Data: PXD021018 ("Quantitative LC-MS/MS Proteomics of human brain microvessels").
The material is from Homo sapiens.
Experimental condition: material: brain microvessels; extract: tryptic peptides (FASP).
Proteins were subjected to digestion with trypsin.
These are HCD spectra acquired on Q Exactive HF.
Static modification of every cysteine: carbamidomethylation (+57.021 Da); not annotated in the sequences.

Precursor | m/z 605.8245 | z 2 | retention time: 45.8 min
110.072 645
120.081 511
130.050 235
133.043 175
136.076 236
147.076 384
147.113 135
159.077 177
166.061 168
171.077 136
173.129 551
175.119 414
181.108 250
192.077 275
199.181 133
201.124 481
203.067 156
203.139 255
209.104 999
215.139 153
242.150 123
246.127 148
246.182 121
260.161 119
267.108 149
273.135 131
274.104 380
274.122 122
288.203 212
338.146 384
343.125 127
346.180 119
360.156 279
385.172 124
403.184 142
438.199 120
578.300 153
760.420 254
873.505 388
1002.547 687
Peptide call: AHELTLEELR
Match probability: 99%
Precursor error: -0.7 ppm
Share of listed intensity explained: 39%
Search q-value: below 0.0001
Species: Homo sapiens
Fragment annotation:
110.072 645 immonium H
120.081 511 unassigned
130.050 235 unassigned
133.043 175 unassigned
136.076 236 unassigned
147.076 384 unassigned
147.113 135 unassigned
159.077 177 unassigned
166.061 168 unassigned
171.077 136 unassigned
173.129 551 unassigned
175.119 414 y1
181.108 250 a2
192.077 275 unassigned
199.181 133 unassigned
201.124 481 unassigned
203.067 156 unassigned
203.139 255 unassigned
209.104 999 b2
215.139 153 unassigned
242.150 123 unassigned
246.127 148 unassigned
246.182 121 unassigned
260.161 119 unassigned
267.108 149 unassigned
273.135 131 unassigned
274.104 380 unassigned
274.122 122 unassigned
288.203 212 y2
338.146 384 b3
343.125 127 unassigned
346.180 119 unassigned
360.156 279 unassigned
385.172 124 unassigned
403.184 142 unassigned
438.199 120 unassigned
578.300 153 unassigned
760.420 254 y6
873.505 388 y7
1002.547 687 y8